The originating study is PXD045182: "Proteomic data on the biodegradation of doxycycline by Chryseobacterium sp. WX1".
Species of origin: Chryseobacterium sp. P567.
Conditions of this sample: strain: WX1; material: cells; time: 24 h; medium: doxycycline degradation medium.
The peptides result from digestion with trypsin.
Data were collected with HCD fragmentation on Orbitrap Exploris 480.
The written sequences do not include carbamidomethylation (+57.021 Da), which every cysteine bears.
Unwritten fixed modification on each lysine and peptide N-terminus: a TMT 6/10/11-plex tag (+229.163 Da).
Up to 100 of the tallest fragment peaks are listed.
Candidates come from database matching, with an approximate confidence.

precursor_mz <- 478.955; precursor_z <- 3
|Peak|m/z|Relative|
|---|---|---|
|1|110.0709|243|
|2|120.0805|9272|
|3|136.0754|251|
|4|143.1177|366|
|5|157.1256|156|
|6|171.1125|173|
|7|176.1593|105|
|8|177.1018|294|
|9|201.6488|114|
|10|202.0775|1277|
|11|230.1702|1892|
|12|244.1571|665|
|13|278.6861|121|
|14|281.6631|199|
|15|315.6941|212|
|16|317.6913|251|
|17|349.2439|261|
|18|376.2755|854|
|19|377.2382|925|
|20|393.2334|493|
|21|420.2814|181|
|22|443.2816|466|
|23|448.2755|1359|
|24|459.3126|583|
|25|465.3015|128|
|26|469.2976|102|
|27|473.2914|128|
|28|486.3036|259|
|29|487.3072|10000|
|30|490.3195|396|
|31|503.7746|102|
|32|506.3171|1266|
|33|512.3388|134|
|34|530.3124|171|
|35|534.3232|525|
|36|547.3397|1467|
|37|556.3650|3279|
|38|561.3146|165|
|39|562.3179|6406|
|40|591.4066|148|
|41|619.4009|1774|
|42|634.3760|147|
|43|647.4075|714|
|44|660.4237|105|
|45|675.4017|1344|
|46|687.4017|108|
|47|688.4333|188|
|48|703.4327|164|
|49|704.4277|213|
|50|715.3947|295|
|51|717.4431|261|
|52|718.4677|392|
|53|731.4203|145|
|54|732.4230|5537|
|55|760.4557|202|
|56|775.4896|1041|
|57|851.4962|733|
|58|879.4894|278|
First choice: FANLGFPT(-18.01)K
Certainty: 90%
Modified residues: dehydration on T8 | Share of listed intensity explained: 60% | Source protein: Fe-S cluster assembly protein SufD (sufD, A0A411DU65)
Matched peaks:
376.2755  y1 +K
459.3126  y2 +T(-18.01)
556.3650  y3 +P
278.6861  y3^2
703.4327  y4 +F
760.4557  y5 +G
377.2382  b1 +F
448.2755  b2 +A
562.3179  b3 +N
675.4017  b4 +L
732.4230  b5 +G
879.4894  b6 +F
715.3947  b5-NH3
349.2439  a1
420.2814  a2
534.3232  a3
647.4075  a4
704.4277  a5
851.4962  a6
143.1177  int. LG-CO
171.1125  int. LG
120.0805  imm(F)
230.1702  tag ion